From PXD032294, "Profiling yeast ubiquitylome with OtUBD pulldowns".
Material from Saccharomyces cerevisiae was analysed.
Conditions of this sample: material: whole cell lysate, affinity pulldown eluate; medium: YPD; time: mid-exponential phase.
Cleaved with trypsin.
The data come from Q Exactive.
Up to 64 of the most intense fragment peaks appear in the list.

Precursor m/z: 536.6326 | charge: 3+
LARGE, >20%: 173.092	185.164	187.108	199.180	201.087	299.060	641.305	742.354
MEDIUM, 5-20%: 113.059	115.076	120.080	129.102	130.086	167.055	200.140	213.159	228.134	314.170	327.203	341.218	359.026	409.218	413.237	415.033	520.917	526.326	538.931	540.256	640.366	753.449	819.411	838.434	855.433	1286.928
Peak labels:
- 409.22: y3
- 540.26: y4
- 641.31: y5
- 742.35: y6
- 855.43: y7
- 201.09: b2
- 314.17: b3
- 413.24: b4
- 526.33: b5
- 640.37: b6
- 753.45: b7
- 173.09: a2
- 185.16: internal-IV-CO
- 200.14: internal-LN-CO
- 213.16: internal-IV
- 228.13: internal-LN
- 327.20: internal-VLN
- 341.22: internal-LNI
- 120.08: immonium F
ID: AEIVLNILTTMFSR
Certainty: 0.99
Modified residues: none; Calculated monoisotopic mass: 1606.8753 Da; Mass error: +0.4 ppm; Intensity explained: 63%; Bonds covered: 10 of 13; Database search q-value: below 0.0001; Organism: Saccharomyces cerevisiae; Neutral mass: 1606.876 Da; Residues whose order the peaks leave open: A1-E2, F12-R14